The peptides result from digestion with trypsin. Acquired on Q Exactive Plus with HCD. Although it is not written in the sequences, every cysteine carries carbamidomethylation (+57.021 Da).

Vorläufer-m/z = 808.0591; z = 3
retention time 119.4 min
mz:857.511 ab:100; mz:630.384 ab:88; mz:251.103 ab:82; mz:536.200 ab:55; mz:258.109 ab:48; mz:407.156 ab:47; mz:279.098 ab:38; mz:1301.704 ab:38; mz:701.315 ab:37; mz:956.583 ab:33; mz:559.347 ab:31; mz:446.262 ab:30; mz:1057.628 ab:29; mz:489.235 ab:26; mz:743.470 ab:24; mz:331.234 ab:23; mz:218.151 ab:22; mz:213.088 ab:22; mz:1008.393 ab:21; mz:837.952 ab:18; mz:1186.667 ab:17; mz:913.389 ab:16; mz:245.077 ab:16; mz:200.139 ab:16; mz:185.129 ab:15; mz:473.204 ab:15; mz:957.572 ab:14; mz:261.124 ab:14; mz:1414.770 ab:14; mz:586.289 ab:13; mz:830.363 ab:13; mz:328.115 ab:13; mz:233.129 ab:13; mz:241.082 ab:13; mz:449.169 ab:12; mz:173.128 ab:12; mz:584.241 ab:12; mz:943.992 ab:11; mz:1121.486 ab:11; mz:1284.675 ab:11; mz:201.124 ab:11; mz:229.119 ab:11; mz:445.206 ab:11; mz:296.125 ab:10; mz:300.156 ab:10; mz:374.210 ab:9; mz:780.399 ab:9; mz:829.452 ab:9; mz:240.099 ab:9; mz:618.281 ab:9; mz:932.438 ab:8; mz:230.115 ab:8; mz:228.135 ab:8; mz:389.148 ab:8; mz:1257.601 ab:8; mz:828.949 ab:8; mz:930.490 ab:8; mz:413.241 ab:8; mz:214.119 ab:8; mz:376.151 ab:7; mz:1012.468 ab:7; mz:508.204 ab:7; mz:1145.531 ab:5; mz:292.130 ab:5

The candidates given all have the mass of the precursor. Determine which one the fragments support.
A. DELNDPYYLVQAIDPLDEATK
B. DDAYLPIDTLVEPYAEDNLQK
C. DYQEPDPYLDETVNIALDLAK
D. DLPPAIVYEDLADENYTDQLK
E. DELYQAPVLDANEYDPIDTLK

Answer: C

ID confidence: 99%
Peaks accounted for: 857.511 -> y8, 630.384 -> y6, 251.103 -> a2, 536.200 -> b4, 258.109 -> internal QE, 407.156 -> b3, 279.098 -> b2, 1301.704 -> y12, 701.315 -> internal PDPYLD, 956.583 -> y9, 559.347 -> y5, 446.262 -> y4, 1057.628 -> y10, 489.235 -> internal DPYL, 743.470 -> y7, 331.234 -> y3, 218.151 -> y2, 213.088 -> internal PD, 1008.393 -> b8, 837.952 -> y15(2+), 1186.667 -> y11, 245.077 -> internal DE, 200.139 -> y2-H2O, 185.129 -> internal IA, 473.204 -> internal PDPY, 261.124 -> internal PY, 1414.770 -> y13, 586.289 -> internal PDPYL, 233.129 -> internal PY-CO, 943.992 -> y17(2+), 1121.486 -> b9, 1284.675 -> y12-NH3, 201.124 -> y2-NH3, 229.119 -> internal LD, 300.156 -> internal ALD, 374.210 -> internal PYL, 829.452 -> y15-H2O(2+) isotope, 240.099 -> internal QE-H2O, 618.281 -> internal PYLDE, 230.115 -> internal QE-CO, 228.135 -> internal NI, 389.148 -> b3-H2O, 828.949 -> y15-H2O(2+), 413.241 -> internal IALD, 214.119 -> internal VN, 376.151 -> internal DPY, 508.204 -> a4, 292.130 -> internal YQ